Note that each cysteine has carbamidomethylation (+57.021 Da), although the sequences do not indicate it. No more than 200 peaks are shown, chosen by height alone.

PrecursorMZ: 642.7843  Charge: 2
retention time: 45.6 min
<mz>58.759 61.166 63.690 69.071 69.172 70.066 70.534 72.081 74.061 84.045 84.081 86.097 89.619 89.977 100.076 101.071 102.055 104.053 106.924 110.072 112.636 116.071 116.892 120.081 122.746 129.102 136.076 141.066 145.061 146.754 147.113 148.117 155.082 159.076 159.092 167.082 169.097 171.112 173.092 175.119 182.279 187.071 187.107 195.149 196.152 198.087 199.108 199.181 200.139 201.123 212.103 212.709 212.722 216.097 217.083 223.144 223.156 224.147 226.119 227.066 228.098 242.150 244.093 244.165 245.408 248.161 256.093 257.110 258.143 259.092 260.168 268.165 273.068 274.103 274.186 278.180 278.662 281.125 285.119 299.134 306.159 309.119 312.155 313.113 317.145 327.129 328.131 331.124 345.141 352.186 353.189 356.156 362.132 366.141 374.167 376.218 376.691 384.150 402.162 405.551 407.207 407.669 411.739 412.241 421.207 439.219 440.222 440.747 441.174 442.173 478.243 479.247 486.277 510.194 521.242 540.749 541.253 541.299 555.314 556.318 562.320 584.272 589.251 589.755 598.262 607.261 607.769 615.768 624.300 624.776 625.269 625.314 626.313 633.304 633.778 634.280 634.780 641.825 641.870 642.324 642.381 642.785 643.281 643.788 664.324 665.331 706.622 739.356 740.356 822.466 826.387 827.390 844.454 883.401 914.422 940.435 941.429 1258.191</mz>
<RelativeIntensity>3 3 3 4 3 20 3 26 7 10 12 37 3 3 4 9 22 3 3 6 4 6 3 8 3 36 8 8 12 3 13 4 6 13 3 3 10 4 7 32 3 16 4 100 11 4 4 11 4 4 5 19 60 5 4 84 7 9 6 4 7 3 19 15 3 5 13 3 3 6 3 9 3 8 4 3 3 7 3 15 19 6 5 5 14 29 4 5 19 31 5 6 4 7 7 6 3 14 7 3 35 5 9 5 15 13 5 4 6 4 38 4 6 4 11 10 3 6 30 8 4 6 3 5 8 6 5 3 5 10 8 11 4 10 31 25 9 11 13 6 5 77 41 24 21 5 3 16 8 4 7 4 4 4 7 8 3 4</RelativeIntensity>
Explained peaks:
- imm T, 74.061
- imm M, 104.053
- imm F, 120.081
- a2, 159.076
- y1, 175.119
- b2, 187.071
- a3, 216.097
- b3, 244.093
- int. DGT-H2O, 256.093
- int. DGT, 274.103
- y2, 306.159
- a4, 317.145
- b4-H2O, 327.129
- b4-H2O M+1, 328.131
- int. DGTG, 331.124
- b4, 345.141
- a5, 374.167
- b5-H2O, 384.150
- b5, 402.162
- y3, 407.207
- b6-H2O, 441.174
- y4, 478.243
- y4 M+1, 479.247
- y10++, 521.242
- y11-H2O++, 540.749
- y11-H2O++ M+1, 541.253
- y12-H2O++, 598.262
- y12++, 607.261
- y5, 625.314
- y5 M+1, 626.313
- precursor-H2O++, 633.778
- precursor-H2O++ M+1, 634.280
- precursor-H2O++ M+2, 634.780
- precursor++, 642.785
- precursor++ M+1, 643.281
- precursor++ M+2, 643.788
- y6, 739.356
- y6 M+1, 740.356
- y7, 826.387
- y7 M+1, 827.390
- y8, 883.401
- y9, 940.435
Interpretation: ADGTGGSNFATMR (99%)
Elemental formula: C51H81N17O20S
Theoretical neutral mass: 1283.5564 Da
Intensity explained: 37%
Backbone bonds with an ion: 12 of 12
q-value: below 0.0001
Source protein: Cytochrome c peroxidase, mitochondrial (CCP1, Q6URB0)
Precursor neutral mass: 1283.554 Da
Order taken from the database: none

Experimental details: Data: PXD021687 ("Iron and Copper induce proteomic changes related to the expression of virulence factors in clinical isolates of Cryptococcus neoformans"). Material from Cryptococcus neoformans VNI was analysed. Conditions of this sample: strain: clinical isolate 2807 (VNI); material: cytoplasmic protein extract of yeast cells; medium: minimal medium. The proteins had been digested by trypsin. Mass spectrometer: Q Exactive HF.